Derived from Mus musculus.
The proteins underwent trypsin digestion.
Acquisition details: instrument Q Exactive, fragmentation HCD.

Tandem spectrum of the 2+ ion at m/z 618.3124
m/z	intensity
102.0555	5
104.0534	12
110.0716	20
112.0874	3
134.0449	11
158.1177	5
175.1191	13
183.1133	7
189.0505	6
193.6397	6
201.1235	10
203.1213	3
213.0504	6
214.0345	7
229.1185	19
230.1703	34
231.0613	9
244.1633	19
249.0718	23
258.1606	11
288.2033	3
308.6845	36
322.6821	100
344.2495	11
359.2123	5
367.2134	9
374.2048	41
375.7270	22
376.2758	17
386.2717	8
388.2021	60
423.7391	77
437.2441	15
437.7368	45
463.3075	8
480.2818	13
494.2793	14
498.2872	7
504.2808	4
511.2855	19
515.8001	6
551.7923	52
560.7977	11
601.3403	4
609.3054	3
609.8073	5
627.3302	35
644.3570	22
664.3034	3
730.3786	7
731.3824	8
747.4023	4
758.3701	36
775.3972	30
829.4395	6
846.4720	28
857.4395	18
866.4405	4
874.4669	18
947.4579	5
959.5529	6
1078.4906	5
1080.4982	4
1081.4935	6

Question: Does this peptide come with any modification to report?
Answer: Yes, report a TMT 6/10/11-plex tag on the N-terminus.

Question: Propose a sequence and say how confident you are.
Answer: [TMT6plex]-REEMVLDD, probability 99%

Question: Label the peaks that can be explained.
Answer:
mz,ion
102.0555,immonium E
104.0534,immonium M
112.0874,immonium R-17
134.0449,y1
230.1703,cleaved tag
231.0613,y2-18
249.0718,y2
386.2717,b1
388.2021,b4^2
437.7368,b5^2
494.2793,b6^2
498.2872,b2-17
551.7923,b7^2
609.3054,precursor-18^2
627.3302,b3-17
644.3570,b3
747.4023,a4
758.3701,b4-17
775.3972,b4
846.4720,a5
857.4395,b5-17
874.4669,b5